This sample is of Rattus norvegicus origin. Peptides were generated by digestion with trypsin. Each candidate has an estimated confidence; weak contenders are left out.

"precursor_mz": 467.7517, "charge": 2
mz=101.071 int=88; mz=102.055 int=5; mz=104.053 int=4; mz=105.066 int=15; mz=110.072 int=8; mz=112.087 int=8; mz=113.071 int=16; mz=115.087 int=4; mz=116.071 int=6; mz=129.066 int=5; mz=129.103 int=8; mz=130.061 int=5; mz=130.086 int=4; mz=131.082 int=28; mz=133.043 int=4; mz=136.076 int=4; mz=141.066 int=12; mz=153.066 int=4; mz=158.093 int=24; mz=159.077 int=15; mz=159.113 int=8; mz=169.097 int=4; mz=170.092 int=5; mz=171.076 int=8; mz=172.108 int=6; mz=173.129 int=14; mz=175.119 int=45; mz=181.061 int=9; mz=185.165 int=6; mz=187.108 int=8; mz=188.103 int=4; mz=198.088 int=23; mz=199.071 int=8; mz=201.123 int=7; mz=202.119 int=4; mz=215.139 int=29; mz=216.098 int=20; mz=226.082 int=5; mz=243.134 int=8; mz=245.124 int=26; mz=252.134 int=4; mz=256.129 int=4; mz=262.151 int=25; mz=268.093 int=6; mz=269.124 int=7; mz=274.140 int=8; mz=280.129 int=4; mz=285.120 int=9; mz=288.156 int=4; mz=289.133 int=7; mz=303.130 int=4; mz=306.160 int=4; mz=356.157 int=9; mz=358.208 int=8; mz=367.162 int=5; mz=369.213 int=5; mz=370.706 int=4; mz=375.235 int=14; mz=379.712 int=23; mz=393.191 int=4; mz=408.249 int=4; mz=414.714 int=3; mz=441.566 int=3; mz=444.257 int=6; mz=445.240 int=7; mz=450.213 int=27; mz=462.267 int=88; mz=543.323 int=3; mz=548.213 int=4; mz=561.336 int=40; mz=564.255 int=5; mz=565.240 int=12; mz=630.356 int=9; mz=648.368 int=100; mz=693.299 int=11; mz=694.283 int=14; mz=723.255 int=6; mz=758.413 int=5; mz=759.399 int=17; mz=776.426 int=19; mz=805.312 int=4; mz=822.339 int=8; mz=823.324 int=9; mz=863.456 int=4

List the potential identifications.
{"ASQSVSISR": 0.99}

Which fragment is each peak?
y6: 648.368
y4: 462.267
immonium Q: 101.071
y1: 175.119
y5: 561.336
a2: 131.082
y2-NH3: 245.124
y2: 262.151
y1-NH3: 158.093
y7-H2O²⁺: 379.712
internal SQ-H2O: 198.088
internal SQ: 216.098
y7: 776.426
y7-NH3: 759.399
b2: 159.077
internal SI-CO: 173.129
y3: 375.235
b2-H2O: 141.066
internal SQS-H2O: 285.120
y6-H2O: 630.356
b4-H2O: 356.157
internal SV-CO: 159.113
internal SV: 187.108
y3-NH3: 358.208
immonium R-NH3: 112.087
internal SVS: 274.140
internal SI: 201.123
b3-H2O: 269.124
y4-NH3: 445.240
y4-H2O: 444.257
y7-H2O: 758.413
internal SVS-H2O: 256.129
internal SQS: 303.130
y8: 863.456
internal SQ-CO: 188.103
internal SIS: 288.156
internal SV-H2O: 169.097
y5-H2O: 543.323

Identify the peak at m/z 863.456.
Identity of m/z 863.456: y8 - the last 8 residues (SQSVSISR), charge 1+.